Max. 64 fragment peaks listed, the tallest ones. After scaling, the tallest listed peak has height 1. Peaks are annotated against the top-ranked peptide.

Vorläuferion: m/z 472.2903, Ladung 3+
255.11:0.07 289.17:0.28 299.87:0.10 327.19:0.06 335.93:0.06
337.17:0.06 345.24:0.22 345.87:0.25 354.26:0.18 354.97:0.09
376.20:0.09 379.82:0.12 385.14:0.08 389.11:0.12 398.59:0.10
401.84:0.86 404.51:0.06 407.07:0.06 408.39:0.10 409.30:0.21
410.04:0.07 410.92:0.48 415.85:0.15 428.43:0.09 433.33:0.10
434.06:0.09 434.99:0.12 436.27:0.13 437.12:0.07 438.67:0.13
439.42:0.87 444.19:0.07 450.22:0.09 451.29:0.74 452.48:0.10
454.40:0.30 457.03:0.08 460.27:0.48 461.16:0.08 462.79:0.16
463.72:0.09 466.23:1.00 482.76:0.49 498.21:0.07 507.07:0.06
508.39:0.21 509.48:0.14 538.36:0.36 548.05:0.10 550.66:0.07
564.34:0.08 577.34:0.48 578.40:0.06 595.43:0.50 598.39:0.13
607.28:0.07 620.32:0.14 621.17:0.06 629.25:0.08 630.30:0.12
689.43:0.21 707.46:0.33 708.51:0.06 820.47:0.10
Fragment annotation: 451.29 y1, 538.36 y2, 595.43 y3, 354.97 y4++, 398.59 y5++, 376.20 b1, 620.32 b3, 707.46 b4, 354.26 b4++, 820.47 b5, 410.92 b5++, 439.42 b6++, 482.76 b7++, 433.33 y1-H2O, 689.43 b4-H2O, 401.84 b5-H2O++, 466.23 p-H2O+++, 452.48 y1 iso1, 621.17 b3 iso1
Leading candidate: (tmtpro)-AMLSLGSK(tmtpro)
Match confidence: 99%
Other possibilities: none
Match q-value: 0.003 | Measured neutral mass: 1413.849 Da | Order not shown by the fragments: M2-L3

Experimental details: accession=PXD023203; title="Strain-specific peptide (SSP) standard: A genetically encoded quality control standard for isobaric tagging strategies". The sample originates from Mus musculus. Conditions of this sample: material: liver; mixed channels: liver from 8 mouse strains (129S1/SvImJ, A/J, C57BL/6J, CAST/EiJ, NOD/ShiLtJ, NZO/HlLtJ, PWK/PhJ, WSB/EiJ). For digestion, trypsin was used. Recorded with CID fragmentation (instrument: Orbitrap Eclipse). Fragment m/z values are accurate only to about 0.5.